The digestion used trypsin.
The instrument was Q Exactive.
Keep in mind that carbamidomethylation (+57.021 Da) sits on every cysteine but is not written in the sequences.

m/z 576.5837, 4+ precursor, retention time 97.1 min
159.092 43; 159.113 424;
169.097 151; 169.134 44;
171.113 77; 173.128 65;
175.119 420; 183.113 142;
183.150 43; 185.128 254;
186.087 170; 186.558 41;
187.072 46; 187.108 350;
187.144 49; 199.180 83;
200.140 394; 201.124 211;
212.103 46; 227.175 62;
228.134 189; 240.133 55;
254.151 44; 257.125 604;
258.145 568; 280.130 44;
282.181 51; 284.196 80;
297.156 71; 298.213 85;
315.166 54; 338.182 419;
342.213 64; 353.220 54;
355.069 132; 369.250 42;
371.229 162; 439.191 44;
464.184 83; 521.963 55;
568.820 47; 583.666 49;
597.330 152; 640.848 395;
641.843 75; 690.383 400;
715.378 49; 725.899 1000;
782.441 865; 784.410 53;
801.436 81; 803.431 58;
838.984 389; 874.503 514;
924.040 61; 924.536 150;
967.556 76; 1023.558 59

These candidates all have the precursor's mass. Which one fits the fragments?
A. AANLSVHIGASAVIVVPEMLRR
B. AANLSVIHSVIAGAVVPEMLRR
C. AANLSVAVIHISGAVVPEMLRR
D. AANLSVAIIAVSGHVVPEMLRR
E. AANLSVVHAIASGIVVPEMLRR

Answer D: AANLSVAIIAVSGHVVPEMLRR. Count of matched b and y ions: 6 for A, 6 for B, 7 for C, 14 for D and 6 for E.

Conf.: 0.99
Fragment matches: 159.113 -> internal SV-CO, 169.097 -> internal SV-H2O, 171.113 -> internal VA, 173.128 -> internal LS-CO, 175.119 -> y1, 183.113 -> internal LS-H2O, 185.128 -> internal AI, 186.087 -> internal AN, 187.108 -> internal SV, 199.180 -> internal II-CO, 200.140 -> internal NL-CO, 201.124 -> internal LS, 227.175 -> internal II, 228.134 -> internal NL, 240.133 -> internal SVA-H2O, 257.125 -> b3, 258.145 -> internal SVA, 284.196 -> internal VAI, 297.156 -> internal NLS-H2O, 298.213 -> internal AII, 315.166 -> internal NLS, 369.250 -> internal AIIA, 371.229 -> internal LSVA, 521.963 -> y14^3+, 568.820 -> y9^2+, 597.330 -> y10^2+, 640.848 -> y11^2+, 690.383 -> y12^2+, 725.899 -> y13^2+, 782.441 -> y14^2+, 784.410 -> y6-NH3, 801.436 -> y6, 838.984 -> y15^2+, 874.503 -> y16^2+, 924.040 -> y17^2+, 967.556 -> y18^2+